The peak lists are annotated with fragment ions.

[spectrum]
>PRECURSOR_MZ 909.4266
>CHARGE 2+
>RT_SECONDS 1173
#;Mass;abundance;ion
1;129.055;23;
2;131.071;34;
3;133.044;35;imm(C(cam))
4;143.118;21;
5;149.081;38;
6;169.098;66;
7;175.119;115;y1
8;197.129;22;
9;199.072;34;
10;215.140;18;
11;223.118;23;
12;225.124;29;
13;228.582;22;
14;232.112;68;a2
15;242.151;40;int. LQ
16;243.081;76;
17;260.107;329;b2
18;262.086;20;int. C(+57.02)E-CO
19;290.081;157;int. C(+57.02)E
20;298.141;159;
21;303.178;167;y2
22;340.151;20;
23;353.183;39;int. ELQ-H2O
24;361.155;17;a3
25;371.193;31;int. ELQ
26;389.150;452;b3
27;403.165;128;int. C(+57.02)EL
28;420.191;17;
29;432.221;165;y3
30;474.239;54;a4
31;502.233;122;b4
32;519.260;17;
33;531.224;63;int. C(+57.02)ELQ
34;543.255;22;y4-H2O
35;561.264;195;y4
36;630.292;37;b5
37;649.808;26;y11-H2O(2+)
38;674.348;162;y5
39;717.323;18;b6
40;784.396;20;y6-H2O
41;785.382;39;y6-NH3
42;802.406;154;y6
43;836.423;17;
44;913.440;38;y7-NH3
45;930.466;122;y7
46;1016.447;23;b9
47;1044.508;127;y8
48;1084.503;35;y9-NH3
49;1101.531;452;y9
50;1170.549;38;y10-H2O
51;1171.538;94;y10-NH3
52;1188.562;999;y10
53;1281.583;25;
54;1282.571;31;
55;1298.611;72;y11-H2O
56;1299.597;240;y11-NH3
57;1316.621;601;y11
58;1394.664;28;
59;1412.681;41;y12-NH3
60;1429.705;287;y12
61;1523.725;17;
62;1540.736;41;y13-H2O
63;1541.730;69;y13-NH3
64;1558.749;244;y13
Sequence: VC(+57.02)ELQSGNQQLEEQR (very high, 99%)
PTMs: carbamidomethylation on C2
Calculated monoisotopic mass: 1816.8374 Da
Intensity explained: 89%
Taxon: Homo sapiens

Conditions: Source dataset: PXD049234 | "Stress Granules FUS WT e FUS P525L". organism=Homo sapiens. Experimental condition: material: stress granule immunoprecipitate; genotype: FUS P525L; treatment: anti-GFP pull-down (GFP-G3BP1); stress: sodium arsenite 0.5 mM. The digestion used trypsin. The spectra come from Orbitrap Exploris 480, and fragmentation was by HCD.